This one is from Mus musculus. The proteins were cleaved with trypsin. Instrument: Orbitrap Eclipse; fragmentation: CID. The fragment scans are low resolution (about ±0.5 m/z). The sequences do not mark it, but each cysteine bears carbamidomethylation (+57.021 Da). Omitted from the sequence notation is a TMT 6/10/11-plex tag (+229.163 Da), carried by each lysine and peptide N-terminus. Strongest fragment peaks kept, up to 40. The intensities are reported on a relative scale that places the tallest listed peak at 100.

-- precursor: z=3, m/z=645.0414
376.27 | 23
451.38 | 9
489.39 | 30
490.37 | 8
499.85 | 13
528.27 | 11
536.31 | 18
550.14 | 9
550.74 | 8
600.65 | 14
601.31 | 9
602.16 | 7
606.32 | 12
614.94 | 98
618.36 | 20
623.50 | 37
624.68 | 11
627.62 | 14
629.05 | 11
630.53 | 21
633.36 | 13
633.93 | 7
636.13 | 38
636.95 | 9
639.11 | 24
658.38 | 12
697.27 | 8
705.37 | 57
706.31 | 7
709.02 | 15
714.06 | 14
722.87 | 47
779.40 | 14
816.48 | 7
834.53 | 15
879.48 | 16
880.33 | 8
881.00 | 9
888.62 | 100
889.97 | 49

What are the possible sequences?
  IRSQIGNTESELK (very strong, 99%)

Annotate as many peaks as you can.
* 614.94 = b9++
* 705.37 = y4+
* 722.87 = b11++
* 489.39 = y2+
* 639.11 = parent-H2O+++
* 376.27 = y1+
* 618.36 = y3+
* 834.53 = y5+
* 779.40 = b12++
* 714.06 = b11-H2O++
* 499.85 = b7++
* 658.38 = b10++
* 601.31 = y3-NH3+ or y9-H2O++
* 550.74 = b8++
* 697.27 = b4-NH3+
* 490.37 = y2+ isotope
* 706.31 = y4+ isotope
* 816.48 = y5-H2O+

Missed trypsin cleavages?
Yes, 1: after R2.

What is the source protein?
Ganglioside-induced differentiation-associated protein 1 (Gdap1, O88741), residues 160 to 172.

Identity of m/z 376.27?
It is y1+ at m/z 376.27: the last residue (K), charge 1+.